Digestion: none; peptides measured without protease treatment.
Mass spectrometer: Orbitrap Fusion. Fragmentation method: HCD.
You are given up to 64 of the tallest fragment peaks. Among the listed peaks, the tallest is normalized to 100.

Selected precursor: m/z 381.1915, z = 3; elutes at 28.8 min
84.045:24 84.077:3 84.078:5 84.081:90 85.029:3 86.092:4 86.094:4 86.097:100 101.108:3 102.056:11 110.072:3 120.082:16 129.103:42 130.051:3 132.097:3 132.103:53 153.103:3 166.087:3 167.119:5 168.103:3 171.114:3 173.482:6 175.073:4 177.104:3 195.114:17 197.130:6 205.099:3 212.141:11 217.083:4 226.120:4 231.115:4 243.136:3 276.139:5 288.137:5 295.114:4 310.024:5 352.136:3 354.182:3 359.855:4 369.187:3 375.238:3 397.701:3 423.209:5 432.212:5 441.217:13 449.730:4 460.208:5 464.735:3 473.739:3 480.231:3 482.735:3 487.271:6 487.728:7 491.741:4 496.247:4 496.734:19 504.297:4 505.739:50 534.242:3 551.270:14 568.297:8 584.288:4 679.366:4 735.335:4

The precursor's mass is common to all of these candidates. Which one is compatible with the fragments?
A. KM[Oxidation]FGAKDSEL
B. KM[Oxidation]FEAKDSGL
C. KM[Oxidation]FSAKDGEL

The peptide is KM[Oxidation]FGAKDSEL (A). Matched ions (b and y): 9 for A, 4 for B and 5 for C.

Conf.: 0.99
Peak assignments:
84.045	Imm-E-18
84.081	Imm-K-17
86.097	Imm-L/I
101.108	a1
102.056	Imm-E
120.082	Imm-F
132.103	y1
177.104	FG-28 internal
205.099	FG internal
212.141	b2-64
217.083	SE internal
243.136	y2-18
276.139	b2
295.114	M[Oxidation]F internal
352.136	M[Oxidation]FG internal
397.701	b7^2
423.209	b3
432.212	b8-18^2
441.217	b8^2
460.208	KDSE internal
480.231	b4
487.271	b5-64
496.734	b9-18^2
505.739	b9^2
534.242	b5-17
551.270	b5
679.366	b6